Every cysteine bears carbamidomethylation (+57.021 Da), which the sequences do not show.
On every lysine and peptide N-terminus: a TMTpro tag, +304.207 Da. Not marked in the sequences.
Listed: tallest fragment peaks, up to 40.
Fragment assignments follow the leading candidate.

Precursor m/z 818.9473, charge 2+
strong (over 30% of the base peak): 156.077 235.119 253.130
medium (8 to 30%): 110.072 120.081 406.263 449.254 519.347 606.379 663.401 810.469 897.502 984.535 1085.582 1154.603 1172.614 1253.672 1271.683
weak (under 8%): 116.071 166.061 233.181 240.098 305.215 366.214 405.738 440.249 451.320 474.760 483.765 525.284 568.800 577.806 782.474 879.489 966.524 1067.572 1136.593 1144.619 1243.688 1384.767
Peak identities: 253.130 -> y2, 235.119 -> y2-H2O, 156.077 -> y1, 110.072 -> immonium H, 810.469 -> b5, 1154.603 -> b9-H2O, 663.401 -> b4, 1172.614 -> b9, 897.502 -> b6, 120.081 -> immonium F, 1253.672 -> b10-H2O, 406.263 -> b1, 606.379 -> b3, 519.347 -> b2, 1271.683 -> b10, 984.535 -> b7, 1085.582 -> b8, 1384.767 -> b11, 966.524 -> b7-H2O, 782.474 -> a5, 1243.688 -> a10, 366.214 -> y3, 305.215 -> intact tag, 879.489 -> b6-H2O, 1067.572 -> b8-H2O, 1144.619 -> a9
First choice: TLSGFSSTSVLPH (very strong)
Theoretical neutral mass: 1635.8793 Da
Mass error: +0.5 ppm
Protein: U4/U6 small nuclear ribonucleoprotein Prp31 (PRPF31, Q8WWY3)
Residues: 258-270
Protein's organism: Homo sapiens
Peptide ends: one end was not made by the enzyme
Residues the ladder does not order: none

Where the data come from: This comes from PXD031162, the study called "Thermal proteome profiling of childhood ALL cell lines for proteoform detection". Sample: Homo sapiens. Sample conditions: material: cells; health: childhood B cell precursor acute lymphoblastic leukemia; extract: soluble protein after heat treatment; fraction: 55. Proteins were cut into peptides with trypsin. Which instrument and fragmentation? Q Exactive HF and HCD.